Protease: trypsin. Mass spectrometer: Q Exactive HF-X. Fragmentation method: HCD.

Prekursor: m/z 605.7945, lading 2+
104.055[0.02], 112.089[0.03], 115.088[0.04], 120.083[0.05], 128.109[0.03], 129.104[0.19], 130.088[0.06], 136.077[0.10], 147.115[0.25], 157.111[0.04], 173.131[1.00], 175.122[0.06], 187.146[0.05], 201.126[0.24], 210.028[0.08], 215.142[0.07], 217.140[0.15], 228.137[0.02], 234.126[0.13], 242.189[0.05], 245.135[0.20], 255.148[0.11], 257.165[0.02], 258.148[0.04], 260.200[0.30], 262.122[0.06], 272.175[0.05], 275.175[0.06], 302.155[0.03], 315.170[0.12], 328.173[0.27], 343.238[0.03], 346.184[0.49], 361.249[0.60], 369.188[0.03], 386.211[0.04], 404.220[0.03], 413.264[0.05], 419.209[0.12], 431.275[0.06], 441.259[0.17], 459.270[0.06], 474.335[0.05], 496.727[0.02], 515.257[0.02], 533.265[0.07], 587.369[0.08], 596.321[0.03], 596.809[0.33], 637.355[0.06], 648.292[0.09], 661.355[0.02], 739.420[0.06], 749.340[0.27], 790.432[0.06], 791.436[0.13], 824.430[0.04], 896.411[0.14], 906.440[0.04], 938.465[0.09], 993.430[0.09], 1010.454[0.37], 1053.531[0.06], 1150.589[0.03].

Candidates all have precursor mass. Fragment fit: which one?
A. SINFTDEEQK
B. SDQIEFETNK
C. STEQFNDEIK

Candidate A: SINFTDEEQK. b and y ions matched to peaks: 10 for A, 1 for B and 2 for C.

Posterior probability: 90%
Identified fragments:
120.083 F immonium
129.104 y(1)-H2O
130.088 y(1)-NH3
147.115 y(1)
173.131 a(2)
201.126 b(2)
257.165 y(2)-H2O
258.148 y(2)-NH3
275.175 y(2)
315.170 b(3)
386.211 y(3)-H2O
404.220 y(3)
496.727 y(8)-H2O++
515.257 y(4)-H2O
533.265 y(4)
648.292 y(5)
749.340 y(6)
896.411 y(7)
993.430 y(8)-NH3
1010.454 y(8)